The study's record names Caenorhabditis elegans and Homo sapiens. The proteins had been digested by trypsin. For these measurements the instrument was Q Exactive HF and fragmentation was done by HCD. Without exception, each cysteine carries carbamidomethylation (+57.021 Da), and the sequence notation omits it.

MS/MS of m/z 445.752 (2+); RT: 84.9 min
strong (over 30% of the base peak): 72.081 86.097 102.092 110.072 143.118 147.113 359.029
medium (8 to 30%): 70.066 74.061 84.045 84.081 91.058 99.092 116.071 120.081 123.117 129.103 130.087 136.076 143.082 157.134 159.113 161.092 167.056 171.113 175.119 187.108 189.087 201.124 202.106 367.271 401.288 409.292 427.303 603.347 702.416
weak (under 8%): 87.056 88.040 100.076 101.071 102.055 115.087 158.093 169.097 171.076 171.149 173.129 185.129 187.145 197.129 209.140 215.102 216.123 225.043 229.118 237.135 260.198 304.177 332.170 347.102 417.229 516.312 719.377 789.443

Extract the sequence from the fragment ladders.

The uncharged mass of the precursor at m/z 445.752 (2+) is 889.489 Da.

y ions: C-terminus first, starting mass water plus a proton (19.018):
y1 175.119: +156.101 = R
y3 401.288: +226.169 = a gap consistent with L/I + L/I
y4 516.312: +115.024 = D
y5 603.347: +87.035 = S
y6 702.416: +99.069 = V
y7 789.443: +87.027 = S
From the final y ion to the whole peptide (MH+): 101.05 = T

Reading, N- to C-terminus: TSVSD[226.169]R (unresolved stretches are given as masses).

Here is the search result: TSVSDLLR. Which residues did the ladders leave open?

Gap 226.169 -> LL (226.168)
The peptide's calculated mass is 889.487 Da.

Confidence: 0.99
Fragment ions: 72.081 -> immonium V, 74.061 -> a1, 86.097 -> immonium L/I, 88.040 -> immonium D, 158.093 -> y1-NH3, 161.092 -> a2, 171.076 -> b2-H2O, 175.119 -> y1, 189.087 -> b2, 401.288 -> y3, 516.312 -> y4, 603.347 -> y5, 702.416 -> y6, 789.443 -> y7